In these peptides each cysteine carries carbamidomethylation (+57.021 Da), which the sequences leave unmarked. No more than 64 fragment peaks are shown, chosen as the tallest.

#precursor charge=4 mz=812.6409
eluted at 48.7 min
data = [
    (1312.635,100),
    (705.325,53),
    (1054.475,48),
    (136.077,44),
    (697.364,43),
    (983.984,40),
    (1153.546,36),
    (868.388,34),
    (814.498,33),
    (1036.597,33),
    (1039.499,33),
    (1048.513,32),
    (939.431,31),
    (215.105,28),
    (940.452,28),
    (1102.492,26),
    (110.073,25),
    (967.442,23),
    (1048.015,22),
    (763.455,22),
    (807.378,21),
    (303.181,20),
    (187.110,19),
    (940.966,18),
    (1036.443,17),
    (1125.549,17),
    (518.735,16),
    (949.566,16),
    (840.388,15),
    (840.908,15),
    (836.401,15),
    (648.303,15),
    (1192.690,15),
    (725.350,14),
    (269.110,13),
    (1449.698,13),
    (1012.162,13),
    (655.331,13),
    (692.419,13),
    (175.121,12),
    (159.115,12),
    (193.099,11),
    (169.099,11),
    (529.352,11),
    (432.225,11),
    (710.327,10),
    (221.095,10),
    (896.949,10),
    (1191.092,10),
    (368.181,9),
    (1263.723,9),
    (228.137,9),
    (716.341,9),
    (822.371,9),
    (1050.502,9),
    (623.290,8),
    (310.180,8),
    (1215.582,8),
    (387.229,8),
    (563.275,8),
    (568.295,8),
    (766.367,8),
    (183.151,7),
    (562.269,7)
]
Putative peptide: VDSGYRSAMSVQSSLVMHPIYAYGSEEQR (prob. 0.99)
Modifications: none
Explained intensity: 64%
Species: Homo sapiens
Precursor neutral mass: 3246.534 Da
Order not shown by the fragments: V1-D2, S3-A8, L15-M17, S25-E26
Fragment ions: 175.121 -> y1 +R | 303.181 -> y2 +Q | 432.225 -> y3 +E | 648.303 -> y5 +SE | 705.325 -> y6 +G | 868.388 -> y7 +Y | 939.431 -> y8 +A | 1102.492 -> y9 +Y | 1215.582 -> y10 +I | 1312.635 -> y11 +P | 1449.698 -> y12 +H | 725.350 -> y12^2 | 896.949 -> y15^2 +LVM | 983.984 -> y17^2 +SS | 1048.015 -> y18^2 +Q | 215.105 -> b2 +VD | 836.401 -> b8 | 967.442 -> b9 +M | 1054.475 -> b10 +S | 1153.546 -> b11 +V | 716.341 -> y12-18^2 | 1039.499 -> y18-17^2 | 518.735 -> b10-18^2 | 187.110 -> a2 | 1125.549 -> a11 | 193.099 -> internal-GY-28 | 221.095 -> internal-GY | 228.137 -> internal-VQ | 269.110 -> internal-MH | 368.181 -> internal-VMH | 387.229 -> internal-SSLV | 110.073 -> imm. H | 136.077 -> imm. Y | 1048.513 -> y18^2 isotope

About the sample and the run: Sample origin: Homo sapiens. The protease used was trypsin. Fragmentation = HCD.